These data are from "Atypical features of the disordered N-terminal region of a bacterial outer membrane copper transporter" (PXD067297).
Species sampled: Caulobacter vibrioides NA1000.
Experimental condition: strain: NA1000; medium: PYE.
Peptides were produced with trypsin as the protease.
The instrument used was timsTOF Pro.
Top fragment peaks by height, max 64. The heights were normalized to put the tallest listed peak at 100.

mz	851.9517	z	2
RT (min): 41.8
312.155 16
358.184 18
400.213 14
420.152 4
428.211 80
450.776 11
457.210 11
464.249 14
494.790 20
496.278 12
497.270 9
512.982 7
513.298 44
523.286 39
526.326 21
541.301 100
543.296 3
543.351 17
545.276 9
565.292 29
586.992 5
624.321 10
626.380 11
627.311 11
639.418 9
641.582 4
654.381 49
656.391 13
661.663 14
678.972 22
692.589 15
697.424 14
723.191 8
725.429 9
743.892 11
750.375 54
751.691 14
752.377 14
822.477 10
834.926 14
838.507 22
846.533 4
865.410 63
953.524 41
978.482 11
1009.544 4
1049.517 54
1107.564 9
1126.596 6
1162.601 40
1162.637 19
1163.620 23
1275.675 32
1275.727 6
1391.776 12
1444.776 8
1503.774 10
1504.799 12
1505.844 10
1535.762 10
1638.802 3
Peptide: AQDLILALDQGTTSTR (prob. 99%)
Formula: C71H123N21O27
Calculated mass: 1701.8897 Da
Precursor mass error: -0.5 ppm
Bonds covered: 9 of 15
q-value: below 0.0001
Protein: Glycerol kinase (glpK, A0A0H3C917)
Location: 2-17
Organism: Caulobacter vibrioides
Order not shown by the fragments: A1-Q2, D3-L4, Q10-G11, T13-R16
Peaks accounted for: b4 = 428.211, y4 = 464.249, a5 = 513.298, b5-H2O = 523.286, b5 = 541.301, y5 = 565.292, b6 = 654.381, a7 = 697.424, b7 = 725.429, y14-NH3²⁺ = 743.892, y7 = 750.375, b8 = 838.507, y8 = 865.410, b9 = 953.524, y9 = 978.482, y10 = 1049.517, y11 = 1162.601, y12 = 1275.675, y14 = 1503.774